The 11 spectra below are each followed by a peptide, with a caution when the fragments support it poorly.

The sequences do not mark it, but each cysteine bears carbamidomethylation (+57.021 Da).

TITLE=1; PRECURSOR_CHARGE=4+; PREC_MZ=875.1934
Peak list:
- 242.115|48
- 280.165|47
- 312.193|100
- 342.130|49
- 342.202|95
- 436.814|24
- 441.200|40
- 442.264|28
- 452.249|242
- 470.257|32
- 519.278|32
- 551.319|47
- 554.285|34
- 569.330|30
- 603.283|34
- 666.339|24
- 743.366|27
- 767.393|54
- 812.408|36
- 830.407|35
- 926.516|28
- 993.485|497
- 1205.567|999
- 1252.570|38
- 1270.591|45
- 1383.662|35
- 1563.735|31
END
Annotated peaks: y5 = 519.278 | y6 +F = 666.339 | y7 +T = 767.393 | y9 +PE = 993.485 | y11 +PD = 1205.567 | y11(2+) = 603.283 | y15 = 1563.735 | b3 +DII = 342.202 | y16-NH3(2+) = 830.407 | internal IPT = 312.193 | internal PED = 342.130 | internal PEDV = 441.200 | internal PITGT = 470.257 | internal PEDVI = 554.285 | internal PITGTV = 569.330
Interpretation: DIIPTVTWGTSPEDVIPITGTVPDPETFATEAK
Confidence: 90%
Close rivals: none found
Theoretical neutral mass: 3496.7501 Da
Cleavages seen: 7 of 32

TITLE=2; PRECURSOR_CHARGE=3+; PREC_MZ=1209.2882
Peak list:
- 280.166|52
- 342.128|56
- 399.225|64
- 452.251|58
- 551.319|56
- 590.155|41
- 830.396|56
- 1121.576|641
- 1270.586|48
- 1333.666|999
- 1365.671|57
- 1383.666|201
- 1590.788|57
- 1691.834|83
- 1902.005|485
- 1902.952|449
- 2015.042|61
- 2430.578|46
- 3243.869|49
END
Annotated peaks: y10 = 1121.576 | y12 +PD = 1333.666 | y15 +GTV = 1590.788 | y16 +T = 1691.834 | y18 +PI = 1902.005 | y19 +I = 2015.042 | internal PED = 342.128
Interpretation: DIIPTVTWGTSPEDVIPITGTVPDPETFATEAKK
Confidence: 60%
Close rivals: none found

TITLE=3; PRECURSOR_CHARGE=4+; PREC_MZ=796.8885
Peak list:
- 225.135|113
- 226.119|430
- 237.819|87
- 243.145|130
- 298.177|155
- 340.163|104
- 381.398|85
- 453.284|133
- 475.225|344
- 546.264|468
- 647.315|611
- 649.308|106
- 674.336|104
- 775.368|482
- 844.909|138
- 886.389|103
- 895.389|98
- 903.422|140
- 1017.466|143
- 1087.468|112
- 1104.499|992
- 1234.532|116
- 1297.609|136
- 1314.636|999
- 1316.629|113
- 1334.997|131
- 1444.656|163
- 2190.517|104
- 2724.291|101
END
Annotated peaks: y4 = 475.225 | y5 +A = 546.264 | y6 +T = 647.315 | y7 +Q = 775.368 | y8 +Q = 903.422 | y9 +N = 1017.466 | y10 +S = 1104.499 | y12 +PL = 1314.636 | b2 +NK = 243.145 | b4 +PL = 453.284 | b14(2+) = 674.336 | y8-NH3 = 886.389 | y10-NH3 = 1087.468 | y12-NH3 = 1297.609 | y12-NH3(2+) = 649.308 | b2-H2O = 225.135 | b2-NH3 = 226.119 | internal LPS = 298.177 | internal PNQ = 340.163
Interpretation: NKPLPSGTATDHGAPNQPSPLSNQQTAGQDR
Confidence: 90%
Close rivals: none found
Theoretical neutral mass: 3183.5293 Da
Cleavages seen: 11 of 30

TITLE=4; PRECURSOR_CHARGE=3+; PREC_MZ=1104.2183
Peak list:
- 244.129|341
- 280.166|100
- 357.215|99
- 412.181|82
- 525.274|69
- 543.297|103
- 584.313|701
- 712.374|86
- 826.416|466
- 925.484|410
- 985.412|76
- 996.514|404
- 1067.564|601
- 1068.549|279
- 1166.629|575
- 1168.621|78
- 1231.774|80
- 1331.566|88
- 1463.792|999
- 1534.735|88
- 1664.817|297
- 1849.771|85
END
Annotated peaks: y6 = 584.313 | y7 +Q = 712.374 | y8 +N = 826.416 | y9 +V = 925.484 | y10 +A = 996.514 | y11 +A = 1067.564 | y12 +V = 1166.629 | y15 +PSI = 1463.792 | b3 +TAA = 244.129 | b4 +I = 357.215 | b5 +W = 543.297 | b5-H2O = 525.274
Interpretation: TAAIWDENEFTALEANAPSIVAAVNQPTGPGR
Confidence: 90%
Close rivals: none found
Theoretical neutral mass: 3309.6266 Da
Cleavages seen: 11 of 31

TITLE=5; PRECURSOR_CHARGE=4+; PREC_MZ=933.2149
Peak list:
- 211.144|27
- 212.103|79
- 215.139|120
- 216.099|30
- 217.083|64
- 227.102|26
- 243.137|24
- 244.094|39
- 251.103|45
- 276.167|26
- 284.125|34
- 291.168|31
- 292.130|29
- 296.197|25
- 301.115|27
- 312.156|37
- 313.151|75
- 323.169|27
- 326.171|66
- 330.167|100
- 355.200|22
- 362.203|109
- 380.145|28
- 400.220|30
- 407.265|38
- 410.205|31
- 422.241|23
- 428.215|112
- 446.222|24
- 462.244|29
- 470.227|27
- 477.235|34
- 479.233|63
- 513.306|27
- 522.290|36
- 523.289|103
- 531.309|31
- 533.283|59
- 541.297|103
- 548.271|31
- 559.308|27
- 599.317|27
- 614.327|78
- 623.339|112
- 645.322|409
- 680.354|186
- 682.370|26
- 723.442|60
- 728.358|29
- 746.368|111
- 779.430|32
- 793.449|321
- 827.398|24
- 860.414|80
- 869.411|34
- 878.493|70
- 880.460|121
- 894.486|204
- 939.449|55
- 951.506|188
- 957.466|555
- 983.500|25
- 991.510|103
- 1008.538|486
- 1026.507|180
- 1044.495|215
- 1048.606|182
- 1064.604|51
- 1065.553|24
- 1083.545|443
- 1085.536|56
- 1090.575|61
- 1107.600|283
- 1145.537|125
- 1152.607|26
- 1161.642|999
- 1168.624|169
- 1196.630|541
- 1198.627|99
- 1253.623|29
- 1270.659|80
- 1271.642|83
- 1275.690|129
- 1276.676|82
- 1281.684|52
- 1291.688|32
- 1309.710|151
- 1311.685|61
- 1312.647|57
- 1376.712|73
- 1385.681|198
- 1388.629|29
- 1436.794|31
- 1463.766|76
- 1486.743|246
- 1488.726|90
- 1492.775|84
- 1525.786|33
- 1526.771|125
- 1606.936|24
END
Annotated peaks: y3 +GSK = 291.168 | y4 +A = 362.203 | y5 +D = 477.235 | y6 +A = 548.271 | y7 +P = 645.322 | y7(2+) = 323.169 | y8 +T = 746.368 | y9 +N = 860.414 | y10 +P = 957.466 | y10(2+) = 479.233 | y11 +S = 1044.495 | y12 +T = 1145.537 | y14 +DQ = 1388.629 | b5 = 446.222 | b6 +I = 559.308 | b14 = 1436.794 | b16 +GI = 1606.936 | b21(2+) = 1107.600 | y8-H2O = 728.358 | y10-H2O = 939.449 | y10-H2O(2+) = 470.227 | b5-H2O = 428.215 | b6-H2O = 541.297 | internal AGS = 216.099 | internal DAG = 244.094 | internal PAD = 284.125 | internal IES-H2O = 312.156 | internal PNT = 313.151 | internal PID = 326.171 | internal IES = 330.167 | internal PEK = 355.200 | internal PNTP = 410.205
Interpretation: IGSTSIPIDPEKVVGIIESDYQDQTSPNTPADAGSK
Confidence: 90%
Close rivals: none found
Theoretical neutral mass: 3728.8269 Da
Cleavages seen: 16 of 35
Protein's organism: Verticillium dahliae

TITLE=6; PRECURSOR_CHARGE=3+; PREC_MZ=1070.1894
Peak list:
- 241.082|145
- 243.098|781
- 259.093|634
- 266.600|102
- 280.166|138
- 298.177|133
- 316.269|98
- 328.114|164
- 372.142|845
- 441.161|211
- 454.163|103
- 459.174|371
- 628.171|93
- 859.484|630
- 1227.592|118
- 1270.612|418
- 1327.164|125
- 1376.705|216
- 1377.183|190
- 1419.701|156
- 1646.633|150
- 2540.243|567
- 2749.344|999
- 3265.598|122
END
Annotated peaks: y7 = 859.484 | y21 = 2540.243 | y21(2+) = 1270.612 | y22(2+) +I = 1327.164 | b2 +[+42.0106]-AE = 243.098 | b3 +E = 372.142 | b4 +S = 459.174 | b4-H2O = 441.161 | internal EE-H2O = 241.082 | internal EE = 259.093 | internal SPI-H2O = 280.166 | internal SPI = 298.177
Interpretation: [+42.0106]-AEESPISYEQLAAIEREFEDVETEIIR
Confidence: 60%
Close rivals: none found

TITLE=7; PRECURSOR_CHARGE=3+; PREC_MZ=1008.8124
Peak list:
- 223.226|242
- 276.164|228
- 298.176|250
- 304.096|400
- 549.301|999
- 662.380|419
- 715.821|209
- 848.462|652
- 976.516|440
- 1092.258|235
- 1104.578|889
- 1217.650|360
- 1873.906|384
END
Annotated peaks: y2 +TR = 276.164 | y5 +TTA = 549.301 | y6 +L = 662.380 | y7 +W = 848.462 | y8 +Q = 976.516 | y9 +Q = 1104.578 | y10 +I = 1217.650 | y16 = 1873.906 | b2 +[+42.0106]-M[+15.9949]N = 304.096 | internal PIS = 298.176
Interpretation: [+42.0106]-M[+15.9949]NPISANTYTPTEEAEIQQWLTTATR
Confidence: 90%
Close rivals: none found
Theoretical neutral mass: 3023.4182 Da
Cleavages seen: 9 of 25

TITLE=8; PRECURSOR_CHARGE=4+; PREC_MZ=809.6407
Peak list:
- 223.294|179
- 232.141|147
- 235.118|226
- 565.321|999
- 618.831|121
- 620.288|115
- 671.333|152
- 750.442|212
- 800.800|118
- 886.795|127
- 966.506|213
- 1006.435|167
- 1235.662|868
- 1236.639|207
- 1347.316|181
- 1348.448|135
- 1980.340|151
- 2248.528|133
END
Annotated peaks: y2 +GR = 232.141 | y5 +PHV = 565.321 | y7 +GK = 750.442 | y9 +TD = 966.506 | y12 +PTA = 1235.662 | b10 = 1006.435 | b18(3+) = 620.288 | internal PH = 235.118
Interpretation: SKGTEASSEEPHISTSTEAAPTATDGKPHVGR
Confidence: 60%
Close rivals: none found

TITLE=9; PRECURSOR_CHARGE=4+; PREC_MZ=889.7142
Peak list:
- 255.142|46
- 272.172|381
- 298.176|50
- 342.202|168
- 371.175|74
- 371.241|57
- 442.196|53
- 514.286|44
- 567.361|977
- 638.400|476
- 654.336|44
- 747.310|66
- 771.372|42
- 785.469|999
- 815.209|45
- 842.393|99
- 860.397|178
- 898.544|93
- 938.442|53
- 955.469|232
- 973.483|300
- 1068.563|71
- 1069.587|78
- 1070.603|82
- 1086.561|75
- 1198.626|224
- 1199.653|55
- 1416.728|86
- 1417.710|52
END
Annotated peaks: y2 +PR = 272.172 | y3 +V = 371.241 | y5 +PV = 567.361 | y6 +A = 638.400 | y7 +F = 785.469 | y8 +I = 898.544 | y13 = 1416.728 | b8 = 747.310 | b9 +L = 860.397 | b10 +L = 973.483 | b11 +L = 1086.561 | b12 +L = 1199.653 | y2-NH3 = 255.142 | b5-H2O = 442.196 | b9-H2O = 842.393 | b10-H2O = 955.469 | b11-H2O = 1068.563 | internal PLS = 298.176 | internal DLL = 342.202 | internal CPL = 371.175
Interpretation: ATSAETADLLLLDVCPLSLGVAM[+15.9949]EGNIFAPVVPR
Confidence: 90%
Close rivals: none found
Theoretical neutral mass: 3554.8364 Da
Cleavages seen: 12 of 33

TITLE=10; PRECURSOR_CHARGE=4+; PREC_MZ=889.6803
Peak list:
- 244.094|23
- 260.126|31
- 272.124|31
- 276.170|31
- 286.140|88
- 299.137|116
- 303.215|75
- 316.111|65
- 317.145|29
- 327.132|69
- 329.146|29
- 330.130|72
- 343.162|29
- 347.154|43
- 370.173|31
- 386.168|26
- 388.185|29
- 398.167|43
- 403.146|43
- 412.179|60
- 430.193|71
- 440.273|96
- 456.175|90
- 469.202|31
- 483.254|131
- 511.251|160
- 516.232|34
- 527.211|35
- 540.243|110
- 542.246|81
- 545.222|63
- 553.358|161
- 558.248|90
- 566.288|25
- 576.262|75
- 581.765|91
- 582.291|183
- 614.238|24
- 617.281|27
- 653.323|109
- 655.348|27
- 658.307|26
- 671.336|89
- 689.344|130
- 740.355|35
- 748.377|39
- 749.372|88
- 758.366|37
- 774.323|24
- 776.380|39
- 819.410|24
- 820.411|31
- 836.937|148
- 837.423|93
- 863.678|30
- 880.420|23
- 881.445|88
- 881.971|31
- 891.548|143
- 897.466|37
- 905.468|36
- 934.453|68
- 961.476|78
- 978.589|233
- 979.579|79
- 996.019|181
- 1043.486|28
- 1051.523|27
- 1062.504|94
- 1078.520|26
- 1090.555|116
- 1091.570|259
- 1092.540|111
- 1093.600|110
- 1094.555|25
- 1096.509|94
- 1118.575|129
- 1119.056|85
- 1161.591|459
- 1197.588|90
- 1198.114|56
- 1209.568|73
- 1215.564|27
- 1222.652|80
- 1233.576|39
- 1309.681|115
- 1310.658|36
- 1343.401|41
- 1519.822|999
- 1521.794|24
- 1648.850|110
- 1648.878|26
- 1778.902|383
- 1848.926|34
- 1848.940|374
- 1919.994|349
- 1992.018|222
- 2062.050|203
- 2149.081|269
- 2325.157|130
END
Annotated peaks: y2 +RK = 303.215 | y3 +H = 440.273 | y4 +L = 553.358 | y7 +PQI = 891.548 | y8 +S = 978.589 | y9 +D = 1093.600 | y10 +E = 1222.652 | y11 +S = 1309.681 | y11(2+) = 655.348 | y13 +PL = 1519.822 | y14 +E = 1648.878 | y16 +AE = 1848.940 | y17 +A = 1919.994 | y18(2+) +A = 996.019 | y19 +A = 2062.050 | y20 +S = 2149.081 | y21(2+) +S = 1118.575 | y23(2+) +AS = 1197.588 | b3 +STA = 260.126 | b4 +S = 347.154 | b7 +TGA = 576.262 | b8 +L = 689.344 | b9 +S = 776.380 | b14 = 1233.576 | b4-H2O = 329.146 | b5-H2O = 430.193 | b7-H2O = 558.248 | b8-H2O = 671.336 | b9-H2O = 758.366 | b14-H2O = 1215.564 | internal AAE = 272.124 | internal AED = 316.111 | internal ASTG = 317.145 | internal AEE = 330.130 | internal AAAE = 343.162 | internal SAED = 403.146 | internal PLSED = 542.246
Interpretation: STASTGALSAEDAASSSAAAAEEPLSEDSPQILHRK
Confidence: 99%
Close rivals: none found
Theoretical neutral mass: 3554.6972 Da
Cleavages seen: 23 of 35
Protein's organism: Verticillium dahliae

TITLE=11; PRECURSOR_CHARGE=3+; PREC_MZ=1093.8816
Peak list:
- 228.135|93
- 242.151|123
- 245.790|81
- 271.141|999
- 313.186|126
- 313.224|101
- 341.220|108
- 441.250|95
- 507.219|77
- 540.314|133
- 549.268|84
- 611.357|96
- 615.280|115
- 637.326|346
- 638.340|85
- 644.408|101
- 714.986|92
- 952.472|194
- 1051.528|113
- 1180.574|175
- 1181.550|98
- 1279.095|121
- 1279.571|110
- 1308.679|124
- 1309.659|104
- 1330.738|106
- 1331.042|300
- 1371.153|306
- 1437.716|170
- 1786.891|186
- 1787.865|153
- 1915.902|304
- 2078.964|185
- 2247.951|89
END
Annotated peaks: y5 = 637.326 | y8 +ISD = 952.472 | y9 +V = 1051.528 | y10 +E = 1180.574 | y11 +K = 1308.679 | y12 +E = 1437.716 | y15 +TTF = 1786.891 | y16 +E = 1915.902 | y17 +Y = 2078.964 | b3 +AQA = 271.141 | b5 +LG = 441.250 | b6 +V = 540.314 | b7 +A = 611.357 | y4-NH3 = 507.219 | internal GVA = 228.135 | internal ALG = 242.151 | internal QAL = 313.186 | internal ALGV = 341.220
Interpretation: AQALGVAIGSGYLYETTFEKEVISDLYGER
Confidence: 90%
Close rivals: none found
Theoretical neutral mass: 3278.6347 Da
Cleavages seen: 13 of 29
Protein's organism: Verticillium dahliae

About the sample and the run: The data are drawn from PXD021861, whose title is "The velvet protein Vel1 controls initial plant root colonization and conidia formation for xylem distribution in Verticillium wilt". Material from Verticillium dahliae JR2 was analysed. Sample details: strain: JR2; material: mycelium; medium: potato dextrose medium; time: 72 h growth; extract: GFP-Trap affinity pull-down. Peptides were produced with trypsin as the protease. Acquired on Q Exactive HF. Processing: isotope clusters collapsed and converted to charge 1; other peaks left as measured.